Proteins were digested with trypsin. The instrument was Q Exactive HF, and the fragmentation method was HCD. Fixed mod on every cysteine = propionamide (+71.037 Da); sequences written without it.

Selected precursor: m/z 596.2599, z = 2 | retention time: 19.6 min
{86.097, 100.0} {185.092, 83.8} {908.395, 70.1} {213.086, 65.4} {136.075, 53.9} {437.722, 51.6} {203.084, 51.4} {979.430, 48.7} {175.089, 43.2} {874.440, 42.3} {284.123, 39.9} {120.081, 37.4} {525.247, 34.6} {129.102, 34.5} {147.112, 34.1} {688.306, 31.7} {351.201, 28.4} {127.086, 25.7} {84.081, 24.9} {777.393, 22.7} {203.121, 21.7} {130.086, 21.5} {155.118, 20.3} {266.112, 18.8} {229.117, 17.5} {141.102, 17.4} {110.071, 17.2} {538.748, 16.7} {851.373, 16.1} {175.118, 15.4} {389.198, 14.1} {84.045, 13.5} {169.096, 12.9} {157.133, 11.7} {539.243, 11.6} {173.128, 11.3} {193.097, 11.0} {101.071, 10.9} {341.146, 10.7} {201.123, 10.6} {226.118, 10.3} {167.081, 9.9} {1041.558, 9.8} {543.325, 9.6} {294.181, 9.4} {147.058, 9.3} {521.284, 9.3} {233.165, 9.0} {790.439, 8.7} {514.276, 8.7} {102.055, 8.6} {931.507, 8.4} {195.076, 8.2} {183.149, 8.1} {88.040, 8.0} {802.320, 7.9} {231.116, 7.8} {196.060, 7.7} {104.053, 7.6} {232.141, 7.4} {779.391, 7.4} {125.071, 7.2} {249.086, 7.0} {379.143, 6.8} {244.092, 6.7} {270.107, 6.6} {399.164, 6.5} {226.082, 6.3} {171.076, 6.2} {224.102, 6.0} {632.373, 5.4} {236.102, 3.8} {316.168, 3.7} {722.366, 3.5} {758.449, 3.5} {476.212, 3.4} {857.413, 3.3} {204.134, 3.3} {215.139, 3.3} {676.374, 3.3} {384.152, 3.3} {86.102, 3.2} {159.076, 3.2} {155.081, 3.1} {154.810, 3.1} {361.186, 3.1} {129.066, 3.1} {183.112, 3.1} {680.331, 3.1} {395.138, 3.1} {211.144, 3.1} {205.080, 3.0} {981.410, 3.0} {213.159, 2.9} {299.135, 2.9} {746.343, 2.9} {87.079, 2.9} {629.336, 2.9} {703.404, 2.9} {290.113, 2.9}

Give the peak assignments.
a2 (185.092); y7 (908.395); b2 (213.086); immonium Y (136.075); y8 (979.430); b3 (284.123); immonium F (120.081); y4 (525.247); y1-H2O (129.102); y1 (147.112); y5 (688.306); y3 (351.201); immonium K-NH3 (84.081); y1-NH3 (130.086); b3-H2O (266.112); internal-PA-CO (141.102); y9++ (538.748); y6 (851.373); internal-PA (169.096); internal-AG-CO (101.071); b4 (341.146); internal-PAG (226.118); y2 (294.181); b2-H2O (195.076); a1 (88.040); internal-CGF (379.143); internal-GYY (384.152); internal-AG (129.066); internal-YCG (395.138)

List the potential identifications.
DPAGYYCGFK
Posterior probability: 0.99

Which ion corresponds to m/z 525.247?
The peak at m/z 525.247 is assigned to y4, which represents the last 4 residues (CGFK), charge 1+.

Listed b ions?
b2, b3 and b4.

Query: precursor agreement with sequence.
The error is -1.2 ppm, given a calculated m/z of 596.2606.

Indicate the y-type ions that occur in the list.
y1, y2, y3, y4, y5, y6, y7, y8 and y9.